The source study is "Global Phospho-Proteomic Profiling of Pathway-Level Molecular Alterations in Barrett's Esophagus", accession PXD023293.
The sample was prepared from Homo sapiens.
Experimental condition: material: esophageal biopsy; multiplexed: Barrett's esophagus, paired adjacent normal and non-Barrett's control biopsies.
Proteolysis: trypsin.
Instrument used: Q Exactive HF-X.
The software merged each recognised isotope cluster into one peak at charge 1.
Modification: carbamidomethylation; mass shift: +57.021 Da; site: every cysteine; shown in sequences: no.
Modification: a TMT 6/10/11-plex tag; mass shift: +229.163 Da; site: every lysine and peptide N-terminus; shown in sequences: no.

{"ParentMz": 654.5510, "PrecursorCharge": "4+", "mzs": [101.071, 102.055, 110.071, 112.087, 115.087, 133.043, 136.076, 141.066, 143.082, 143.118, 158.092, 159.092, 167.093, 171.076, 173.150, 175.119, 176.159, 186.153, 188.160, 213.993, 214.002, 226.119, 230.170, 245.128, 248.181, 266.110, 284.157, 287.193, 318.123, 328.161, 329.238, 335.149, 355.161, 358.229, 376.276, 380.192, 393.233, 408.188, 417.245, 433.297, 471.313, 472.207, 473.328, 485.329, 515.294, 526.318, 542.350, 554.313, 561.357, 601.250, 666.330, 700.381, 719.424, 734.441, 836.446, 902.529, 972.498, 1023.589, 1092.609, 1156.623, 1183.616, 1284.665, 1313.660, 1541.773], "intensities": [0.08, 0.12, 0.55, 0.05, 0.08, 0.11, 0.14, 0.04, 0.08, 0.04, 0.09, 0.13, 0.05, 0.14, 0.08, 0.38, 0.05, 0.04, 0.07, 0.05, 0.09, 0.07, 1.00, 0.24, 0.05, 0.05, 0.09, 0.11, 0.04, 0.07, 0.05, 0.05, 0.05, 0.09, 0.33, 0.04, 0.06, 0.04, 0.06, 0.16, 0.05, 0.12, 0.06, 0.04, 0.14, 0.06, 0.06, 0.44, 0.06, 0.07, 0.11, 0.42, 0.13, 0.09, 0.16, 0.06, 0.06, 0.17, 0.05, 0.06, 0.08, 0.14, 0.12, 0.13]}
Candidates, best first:
1. YTGDKCELDQCWEHCR 99%
Formula: C104[13C]8H169N29[15N]2O35S3 | Precursor error: -0.8 ppm | Matched intensity: 42% | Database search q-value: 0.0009 | From protein: Prolow-density lipoprotein receptor-related protein 1 (LRP1, Q07954) | Location: 4226-4241 | Neutral mass: 2614.175 Da | Order taken from the database: T2-D4, E7-W12
Assignments:
| m/z | ion |
|---|---|
| 101.071 | Imm-Q |
| 102.055 | Imm-E |
| 110.071 | Imm-H |
| 112.087 | Imm-R-NH3 |
| 133.043 | Imm-C(cam) |
| 136.076 | Imm-Y |
| 158.092 | y_1-NH3 |
| 159.092 | Imm-W |
| 175.119 | y_1 |
| 230.170 | whole tag |
| 318.123 | y_2-NH3 |
| 335.149 | y_2 |
| 393.233 | b_1 |
| 472.207 | y_3 |
| 601.250 | y_4 |
| 666.330 | b_4 |
| 1023.589 | b_5 |
| 1183.616 | b_6 |